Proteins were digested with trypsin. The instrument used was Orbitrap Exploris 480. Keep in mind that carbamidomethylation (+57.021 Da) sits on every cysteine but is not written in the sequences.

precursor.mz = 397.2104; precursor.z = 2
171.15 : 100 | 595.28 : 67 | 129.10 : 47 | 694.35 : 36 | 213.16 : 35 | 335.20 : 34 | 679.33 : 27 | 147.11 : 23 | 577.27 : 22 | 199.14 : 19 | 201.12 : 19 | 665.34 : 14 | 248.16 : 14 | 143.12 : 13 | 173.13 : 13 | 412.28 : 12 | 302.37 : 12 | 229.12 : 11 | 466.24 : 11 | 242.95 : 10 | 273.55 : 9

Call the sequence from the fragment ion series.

Precursor: m/z 397.2104; charge: 2+; neutral mass: 792.406 Da.

With water plus a proton (19.018) as the starting point, the y ladder from the C-terminus reads:
y1 147.11: +128.09 = K
y2 248.16: +101.05 = T
y3 335.20: +87.04 = S
y4 466.24: +131.04 = M
y5 595.28: +129.04 = E
y6 694.35: +99.07 = V
From the end of the y ladder to the whole peptide (MH+): 99.06 = V

Match: VVEMSTK, calculated mass 792.405 Da.

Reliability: firm
Peak annotations: y1-H2O = 129.10; y1 = 147.11; a2 = 171.15; b2 = 199.14; VE-CO internal = 201.12; VE internal = 229.12; y2 = 248.16; y3 = 335.20; y4 = 466.24; y5-H2O = 577.27; y5 = 595.28; y6 = 694.35